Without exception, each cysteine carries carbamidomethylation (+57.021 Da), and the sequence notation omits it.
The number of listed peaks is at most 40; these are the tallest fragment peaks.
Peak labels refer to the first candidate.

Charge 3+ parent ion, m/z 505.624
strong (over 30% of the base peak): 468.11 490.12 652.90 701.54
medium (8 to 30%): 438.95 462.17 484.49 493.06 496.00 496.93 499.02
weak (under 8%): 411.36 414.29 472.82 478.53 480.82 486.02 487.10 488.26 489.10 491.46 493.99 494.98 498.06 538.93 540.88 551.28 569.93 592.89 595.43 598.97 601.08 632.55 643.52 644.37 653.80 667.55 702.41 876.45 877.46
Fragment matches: 414.29 [y4]; 438.95 [y8(2+)]; 462.17 [y13-18(3+)]; 468.11 [y13(3+)]; 538.93 [y10(2+)]; 551.28 [b10(2+)]; 595.43 [y11(2+)]; 652.90 [y12(2+)]; 701.54 [y13(2+)]; 876.45 [y8]; 877.46 [y8 isotope]
Suggested sequence: LPDISIPDHLPVAK (99%)
Modified residues: none
Elemental formula: C70H115N17O20
Monoisotopic mass: 1513.8504 Da
Matched intensity: 53%
Precursor neutral mass: 1513.850 Da
Stretches of unproven order: S5-I6, P7-L10, P11-K14

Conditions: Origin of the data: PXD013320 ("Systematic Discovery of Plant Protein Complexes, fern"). The sample material stems from Ceratopteris richardii. Conditions of this sample: run type: fraction series; material: frond extract; extract: native extract, size exclusion chromatography. Digestion of the proteins employed trypsin. Note that the instrument was Orbitrap Fusion. The fragment scans are low resolution (about ±0.5 m/z).